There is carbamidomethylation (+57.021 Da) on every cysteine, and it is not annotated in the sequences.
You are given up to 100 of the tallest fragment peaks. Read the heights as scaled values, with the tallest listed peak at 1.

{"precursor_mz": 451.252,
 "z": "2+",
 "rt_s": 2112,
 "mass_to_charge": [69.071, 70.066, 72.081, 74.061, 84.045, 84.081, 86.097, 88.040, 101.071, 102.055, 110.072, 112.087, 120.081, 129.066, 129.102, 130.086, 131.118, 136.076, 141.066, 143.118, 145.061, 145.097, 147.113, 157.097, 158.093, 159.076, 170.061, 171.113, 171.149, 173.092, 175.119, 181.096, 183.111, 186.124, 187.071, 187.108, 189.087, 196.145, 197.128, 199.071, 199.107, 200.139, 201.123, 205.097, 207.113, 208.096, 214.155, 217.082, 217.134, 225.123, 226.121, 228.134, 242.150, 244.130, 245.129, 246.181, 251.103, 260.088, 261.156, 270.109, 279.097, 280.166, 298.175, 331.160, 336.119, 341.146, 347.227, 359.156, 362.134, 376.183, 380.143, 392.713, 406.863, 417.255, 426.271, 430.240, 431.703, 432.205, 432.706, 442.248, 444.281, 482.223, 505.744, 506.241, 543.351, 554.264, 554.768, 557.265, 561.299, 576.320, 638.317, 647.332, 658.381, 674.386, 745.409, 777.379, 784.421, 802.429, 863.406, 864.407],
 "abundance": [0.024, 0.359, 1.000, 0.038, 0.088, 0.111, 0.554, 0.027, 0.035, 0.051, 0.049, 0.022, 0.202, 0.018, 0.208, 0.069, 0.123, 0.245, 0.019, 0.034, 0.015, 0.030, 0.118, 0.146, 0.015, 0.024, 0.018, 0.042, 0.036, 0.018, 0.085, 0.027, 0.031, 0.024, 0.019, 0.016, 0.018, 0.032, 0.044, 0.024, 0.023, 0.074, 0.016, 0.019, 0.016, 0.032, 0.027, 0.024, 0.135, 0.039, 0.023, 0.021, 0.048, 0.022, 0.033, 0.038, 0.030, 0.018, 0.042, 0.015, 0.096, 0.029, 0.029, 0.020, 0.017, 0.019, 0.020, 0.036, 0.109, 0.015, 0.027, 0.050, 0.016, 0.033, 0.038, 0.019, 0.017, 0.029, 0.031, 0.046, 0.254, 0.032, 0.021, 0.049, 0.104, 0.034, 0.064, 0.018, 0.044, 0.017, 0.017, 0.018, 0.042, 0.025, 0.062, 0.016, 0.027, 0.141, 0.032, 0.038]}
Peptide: VGSDVPTVK (prob. 0.99)
Bond coverage: 8 of 8
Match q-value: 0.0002
Peak identities:
70.066 → immonium P
72.081 → immonium V
74.061 → immonium T
84.081 → immonium K-NH3
88.040 → immonium D
129.102 → a2
130.086 → y1-NH3
145.061 → int(GS)
147.113 → y1
157.097 → b2
171.113 → int(PT-CO)
181.096 → int(PT-H2O)
183.111 → int(TV-H2O)
197.128 → int(VP)
199.107 → int(PT)
201.123 → int(TV)
226.121 → b3-H2O
244.130 → b3
246.181 → y2
260.088 → int(GSD)
280.166 → int(VPT-H2O)
298.175 → int(VPT)
331.160 → a4
341.146 → b4-H2O
347.227 → y3
359.156 → b4
392.713 → y8-H2O^2
426.271 → y4-H2O
442.248 → p-H2O^2
444.281 → y4
543.351 → y5
638.317 → b7-H2O
658.381 → y6
745.409 → y7
784.421 → y8-H2O
802.429 → y8

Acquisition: Sampled organism(s): Segatella baroniae B14. Recorded for this sample: strain: B14; material: cells; medium: M2-B. Digestion of the proteins employed trypsin. Peptides were fragmented with HCD and the spectra were recorded on Q Exactive HF.